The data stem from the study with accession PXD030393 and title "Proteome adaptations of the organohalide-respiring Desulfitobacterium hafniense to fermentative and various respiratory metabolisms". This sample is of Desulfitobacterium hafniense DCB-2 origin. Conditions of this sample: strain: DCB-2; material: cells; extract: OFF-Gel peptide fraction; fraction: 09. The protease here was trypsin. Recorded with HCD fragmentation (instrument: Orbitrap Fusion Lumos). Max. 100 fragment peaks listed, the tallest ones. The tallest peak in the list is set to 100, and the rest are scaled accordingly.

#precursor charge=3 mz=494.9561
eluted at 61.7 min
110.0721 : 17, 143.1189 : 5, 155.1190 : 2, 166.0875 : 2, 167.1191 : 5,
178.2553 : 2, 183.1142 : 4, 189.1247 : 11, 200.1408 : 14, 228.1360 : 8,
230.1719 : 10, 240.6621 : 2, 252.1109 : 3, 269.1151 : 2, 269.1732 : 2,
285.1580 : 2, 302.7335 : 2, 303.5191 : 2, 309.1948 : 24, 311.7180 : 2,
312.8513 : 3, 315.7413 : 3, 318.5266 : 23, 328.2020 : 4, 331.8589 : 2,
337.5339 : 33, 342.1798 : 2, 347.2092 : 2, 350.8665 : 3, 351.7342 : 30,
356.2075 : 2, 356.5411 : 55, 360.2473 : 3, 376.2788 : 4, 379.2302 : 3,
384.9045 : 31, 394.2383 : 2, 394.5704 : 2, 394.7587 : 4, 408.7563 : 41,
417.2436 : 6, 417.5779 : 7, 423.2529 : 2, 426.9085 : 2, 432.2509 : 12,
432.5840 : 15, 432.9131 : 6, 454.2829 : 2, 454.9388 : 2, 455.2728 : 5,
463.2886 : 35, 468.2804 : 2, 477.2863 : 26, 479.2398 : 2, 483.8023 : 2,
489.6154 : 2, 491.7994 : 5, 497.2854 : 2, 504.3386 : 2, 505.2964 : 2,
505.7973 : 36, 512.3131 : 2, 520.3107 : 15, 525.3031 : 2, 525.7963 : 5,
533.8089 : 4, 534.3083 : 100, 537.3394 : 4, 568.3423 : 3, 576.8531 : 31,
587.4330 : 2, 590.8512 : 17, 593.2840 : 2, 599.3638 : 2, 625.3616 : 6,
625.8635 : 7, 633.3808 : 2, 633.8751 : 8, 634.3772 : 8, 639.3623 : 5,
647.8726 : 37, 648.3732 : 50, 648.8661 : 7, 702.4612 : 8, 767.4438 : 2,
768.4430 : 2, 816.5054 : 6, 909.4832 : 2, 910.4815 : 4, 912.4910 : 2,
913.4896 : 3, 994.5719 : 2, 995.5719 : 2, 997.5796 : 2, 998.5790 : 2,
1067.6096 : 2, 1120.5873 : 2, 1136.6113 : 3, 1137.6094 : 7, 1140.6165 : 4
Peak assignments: 110.0721 (H immonium), 189.1247 (y2), 228.1360 (internal GGI), 230.1719 (intact tag), 252.1109 (internal HGG), 285.1580 (y3-H2O), 342.1798 (internal GGIN), 351.7342 (b2++), 408.7563 (b3++), 468.2804 (b4-H2O++), 477.2863 (b4++), 497.2854 (b5-NH3++), 505.7973 (b5++), 525.3031 (b6-H2O++), 525.7963 (b6-NH3++), 534.3083 (b6++), 587.4330 (b1), 590.8512 (b7++), 639.3623 (b8-NH3++), 647.8726 (b8++), 648.3732 (b8++ M+1), 702.4612 (b2), 816.5054 (b3), 1067.6096 (b6)
Candidate sequences:
  [TMT6plex]-K[TMT6plex]DNHGGINLG, confident
Mods: a TMT 6/10/11-plex tag on the N-terminus and a TMT 6/10/11-plex tag on K1; Monoisotopic mass: 1481.8356 Da; Precursor mass error: +7.3 ppm; Share of listed intensity explained: 46%; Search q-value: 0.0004; From protein: Transcriptional regulator, GntR family (Dhaf_2930, B8FYN0); Organism: Desulfitobacterium hafniense; Order not fixed by the main ion series: L9-G10